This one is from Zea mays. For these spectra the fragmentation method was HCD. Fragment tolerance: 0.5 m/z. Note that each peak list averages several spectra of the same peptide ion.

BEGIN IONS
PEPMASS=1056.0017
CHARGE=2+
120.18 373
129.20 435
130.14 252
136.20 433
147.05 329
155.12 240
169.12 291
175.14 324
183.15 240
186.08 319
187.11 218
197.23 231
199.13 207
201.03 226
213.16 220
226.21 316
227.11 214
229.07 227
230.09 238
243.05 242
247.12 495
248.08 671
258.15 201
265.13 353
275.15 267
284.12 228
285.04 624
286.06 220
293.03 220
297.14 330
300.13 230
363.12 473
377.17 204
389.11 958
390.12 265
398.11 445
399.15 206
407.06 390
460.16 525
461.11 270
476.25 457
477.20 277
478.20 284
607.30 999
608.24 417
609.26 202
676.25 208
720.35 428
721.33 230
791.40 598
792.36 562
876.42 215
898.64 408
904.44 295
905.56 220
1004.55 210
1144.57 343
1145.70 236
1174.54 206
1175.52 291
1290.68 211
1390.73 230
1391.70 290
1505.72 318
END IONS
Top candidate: EYNAQNTDGN[Deamidated]VIAIMLDTK - low, 50% / EYNAQN[Deamidated]TDGNVIAIMLDTK - low, 45%
Marked peaks (top candidate): 147.05 y1; 248.08 y2; 363.12 y3; 476.25 y4; 607.30 y5; 720.35 y6; 791.40 y7; 904.44 y8; 1175.52 y11; 1290.68 y12; 1391.70 y13; 1505.72 y14; 293.03 b2; 407.06 b3; 478.20 b4; 230.09 y2-H2O; 275.15 b2-H2O; 389.11 b3-H2O; 460.16 b4-H2O; 265.13 a2; 136.20 immonium Y; 608.24 y5 isotope; 721.33 y6 isotope; 905.56 y8 isotope